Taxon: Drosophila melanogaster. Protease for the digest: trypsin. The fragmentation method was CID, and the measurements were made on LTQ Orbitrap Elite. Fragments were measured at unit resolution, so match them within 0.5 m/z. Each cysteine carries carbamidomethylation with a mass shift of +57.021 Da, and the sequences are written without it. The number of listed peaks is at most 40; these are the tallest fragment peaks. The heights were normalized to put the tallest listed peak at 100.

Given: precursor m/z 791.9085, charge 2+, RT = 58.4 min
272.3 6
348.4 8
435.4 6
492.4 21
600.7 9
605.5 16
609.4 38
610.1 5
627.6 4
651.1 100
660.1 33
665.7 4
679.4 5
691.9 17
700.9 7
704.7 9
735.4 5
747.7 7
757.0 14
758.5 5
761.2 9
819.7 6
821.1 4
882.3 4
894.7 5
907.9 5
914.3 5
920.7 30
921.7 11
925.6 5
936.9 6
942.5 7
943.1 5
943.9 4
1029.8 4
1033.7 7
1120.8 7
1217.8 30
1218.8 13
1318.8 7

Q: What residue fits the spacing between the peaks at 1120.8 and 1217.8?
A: Peak-to-peak difference 97.0; matches proline (P), residue mass 97.1.

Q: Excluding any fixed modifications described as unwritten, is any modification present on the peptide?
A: No modifications to list.

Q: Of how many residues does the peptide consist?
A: It has 14 residues.

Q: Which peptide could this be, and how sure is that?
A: YTTPSITDVLGYPR (99%)

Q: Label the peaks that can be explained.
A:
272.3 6 y2
348.4 8 b3-H2O
435.4 6 ?
492.4 21 y4
600.7 9 y11-H2O^2
605.5 16 y5
609.4 38 y11^2
610.1 5 ?
627.6 4 ?
651.1 100 y12-H2O^2
660.1 33 y12^2
665.7 4 ?
679.4 5 ?
691.9 17 ?
700.9 7 ?
704.7 9 y6
735.4 5 ?
747.7 7 ?
757.0 14 ?
758.5 5 ?
761.2 9 ?
819.7 6 y7
821.1 4 ?
882.3 4 ?
894.7 5 ?
907.9 5 ?
914.3 5 ?
920.7 30 y8
921.7 11 y8 M+1
925.6 5 ?
936.9 6 ?
942.5 7 ?
943.1 5 ?
943.9 4 ?
1029.8 4 ?
1033.7 7 y9
1120.8 7 y10
1217.8 30 y11
1218.8 13 y11 M+1
1318.8 7 y12

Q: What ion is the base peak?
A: The ion y12-H2O^2 accounts for m/z 651.1: the last 12 residues (TPSITDVLGYPR), charge 2+ after loss of water.

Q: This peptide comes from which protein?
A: Period circadian protein (per, P07663), residues 253 to 266.

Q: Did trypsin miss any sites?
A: Zero missed sites.